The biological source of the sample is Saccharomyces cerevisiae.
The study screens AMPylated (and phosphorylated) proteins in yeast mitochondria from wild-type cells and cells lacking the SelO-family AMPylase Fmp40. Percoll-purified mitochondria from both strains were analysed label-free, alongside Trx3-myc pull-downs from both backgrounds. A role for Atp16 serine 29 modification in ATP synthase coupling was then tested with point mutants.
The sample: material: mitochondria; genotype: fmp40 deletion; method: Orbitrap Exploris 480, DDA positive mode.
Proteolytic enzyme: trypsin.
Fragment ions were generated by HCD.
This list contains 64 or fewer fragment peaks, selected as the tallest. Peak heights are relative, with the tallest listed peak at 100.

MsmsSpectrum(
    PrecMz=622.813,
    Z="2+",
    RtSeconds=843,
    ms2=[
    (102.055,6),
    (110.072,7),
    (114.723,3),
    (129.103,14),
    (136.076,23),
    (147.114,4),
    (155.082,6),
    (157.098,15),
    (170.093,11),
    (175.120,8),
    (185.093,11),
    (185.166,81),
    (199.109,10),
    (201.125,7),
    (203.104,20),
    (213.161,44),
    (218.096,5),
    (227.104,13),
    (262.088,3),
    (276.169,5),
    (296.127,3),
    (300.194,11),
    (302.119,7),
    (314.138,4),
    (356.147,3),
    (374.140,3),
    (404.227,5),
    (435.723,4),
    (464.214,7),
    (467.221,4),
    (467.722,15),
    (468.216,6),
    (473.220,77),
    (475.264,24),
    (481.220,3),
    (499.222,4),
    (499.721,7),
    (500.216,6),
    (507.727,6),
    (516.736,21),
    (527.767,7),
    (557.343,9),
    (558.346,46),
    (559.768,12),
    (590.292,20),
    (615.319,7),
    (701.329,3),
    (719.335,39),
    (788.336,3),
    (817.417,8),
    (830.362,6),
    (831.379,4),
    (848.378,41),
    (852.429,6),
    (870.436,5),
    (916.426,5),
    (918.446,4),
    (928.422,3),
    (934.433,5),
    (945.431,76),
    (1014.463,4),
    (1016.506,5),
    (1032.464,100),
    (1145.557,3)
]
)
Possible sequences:
1. VISPEEDAQTR: firm
Modified residues: none; Molecular formula: C51H85N15O21; Calculated mass: 1243.6044 Da; Matched intensity: 69%; Source protein: Mitochondrial outer membrane protein OM45 (OM45, P16547); Residues: 92-102; Organism: Saccharomyces cerevisiae; Order not shown by the fragments: none
Identified fragments: 175.12 -> y1; 276.17 -> y2; 404.23 -> y3; 475.26 -> y4; 590.29 -> y5; 719.34 -> y6; 848.38 -> y7; 945.43 -> y8; 473.22 -> y8++; 1032.46 -> y9; 516.74 -> y9++; 1145.56 -> y10; 213.16 -> b2; 300.19 -> b3; 701.33 -> y6-H2O; 830.36 -> y7-H2O; 464.21 -> y8-H2O++; 507.73 -> y9-H2O++; 185.17 -> a2; 157.10 -> SP-CO internal; 185.09 -> SP internal; 199.11 -> PE-CO internal; 201.13 -> IS internal; 227.10 -> PE internal; 296.13 -> SPE-H2O internal; 314.14 -> SPE internal; 356.15 -> PEE internal; 102.06 -> immonium E